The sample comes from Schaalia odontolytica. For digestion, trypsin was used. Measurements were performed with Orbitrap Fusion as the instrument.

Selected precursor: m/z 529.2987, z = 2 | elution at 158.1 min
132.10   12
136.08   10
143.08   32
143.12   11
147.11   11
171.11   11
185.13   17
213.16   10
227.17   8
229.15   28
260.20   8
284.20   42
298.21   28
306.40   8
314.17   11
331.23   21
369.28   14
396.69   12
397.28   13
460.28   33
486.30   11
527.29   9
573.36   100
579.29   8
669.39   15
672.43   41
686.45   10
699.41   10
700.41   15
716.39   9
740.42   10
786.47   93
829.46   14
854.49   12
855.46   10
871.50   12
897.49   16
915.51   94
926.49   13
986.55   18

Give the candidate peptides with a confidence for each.
* AAENVLEALK: 0.99

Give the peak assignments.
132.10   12 ?
136.08   10 ?
143.08   32 b2
143.12   11 ?
147.11   11 y1
171.11   11 ?
185.13   17 int(AL)
213.16   10 int(VL)
227.17   8 ?
229.15   28 ?
260.20   8 y2
284.20   42 ?
298.21   28 ?
306.40   8 ?
314.17   11 int(LEA)
331.23   21 y3
369.28   14 ?
396.69   12 ?
397.28   13 ?
460.28   33 y4
486.30   11 ?
527.29   9 ?
573.36   100 y5
579.29   8 ?
669.39   15 ?
672.43   41 y6
686.45   10 ?
699.41   10 ?
700.41   15 ?
716.39   9 ?
740.42   10 ?
786.47   93 y7
829.46   14 ?
854.49   12 ?
855.46   10 ?
871.50   12 ?
897.49   16 ?
915.51   94 y8
926.49   13 ?
986.55   18 y9

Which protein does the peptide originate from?
Metal-sulfur cluster assembly factor (CYJ22_01090, A0A2I1I311), residues 45 to 54 (not unique: other genes encoding it, 3).